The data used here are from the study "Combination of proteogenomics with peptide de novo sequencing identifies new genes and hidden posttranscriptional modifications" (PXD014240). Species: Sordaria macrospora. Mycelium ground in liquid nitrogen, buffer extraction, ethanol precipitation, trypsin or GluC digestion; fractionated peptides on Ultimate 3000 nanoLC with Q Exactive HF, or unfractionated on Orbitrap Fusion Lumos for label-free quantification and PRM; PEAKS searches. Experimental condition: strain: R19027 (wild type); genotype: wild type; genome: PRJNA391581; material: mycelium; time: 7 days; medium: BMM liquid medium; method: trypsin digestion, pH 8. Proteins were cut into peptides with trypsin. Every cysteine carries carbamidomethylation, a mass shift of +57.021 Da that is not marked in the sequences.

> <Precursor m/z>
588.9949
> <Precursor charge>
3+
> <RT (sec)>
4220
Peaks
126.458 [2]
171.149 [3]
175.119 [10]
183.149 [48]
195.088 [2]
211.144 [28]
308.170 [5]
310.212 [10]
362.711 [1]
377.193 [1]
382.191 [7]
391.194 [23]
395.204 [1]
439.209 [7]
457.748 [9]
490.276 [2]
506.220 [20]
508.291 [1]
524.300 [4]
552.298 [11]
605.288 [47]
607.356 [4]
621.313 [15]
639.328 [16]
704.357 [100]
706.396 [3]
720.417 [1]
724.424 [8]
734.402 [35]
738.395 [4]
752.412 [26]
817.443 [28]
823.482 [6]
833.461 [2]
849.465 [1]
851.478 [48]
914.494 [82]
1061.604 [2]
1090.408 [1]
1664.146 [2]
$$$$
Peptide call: MLHGLSLVPIVVDSER
Assignment confidence: very strong
Competing matches: none close
Chemical formula: C78H133N21O23S
Precursor mass error: +1.4 ppm
Matched intensity: 94%
Cleavages seen: 12 of 15
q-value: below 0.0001
Protein match: histidine kinase (SMACR_00616, A0A8S8ZHC5)
Position in protein: 976-991
Organism: Sordaria macrospora
Measured neutral mass: 1763.963 Da
Annotation:
| m/z | ion |
|---|---|
| 175.119 | y1+ |
| 183.149 | internal PI-CO |
| 195.088 | internal HG |
| 211.144 | internal PI |
| 308.170 | internal LHG |
| 310.212 | internal LVP |
| 382.191 | b3+ |
| 391.194 | y3+ |
| 395.204 | internal HGLS |
| 439.209 | b4+ |
| 457.748 | y8++ |
| 506.220 | y4+ |
| 524.300 | a5+ |
| 552.298 | b5+ |
| 605.288 | y5+ |
| 621.313 | b6-H2O+ |
| 639.328 | b6+ |
| 704.357 | y6+ |
| 734.402 | b7-H2O+ |
| 752.412 | b7+ |
| 817.443 | y7+ |
| 823.482 | a8+ |
| 833.461 | b8-H2O+ |
| 851.478 | b8+ |
| 914.494 | y8+ |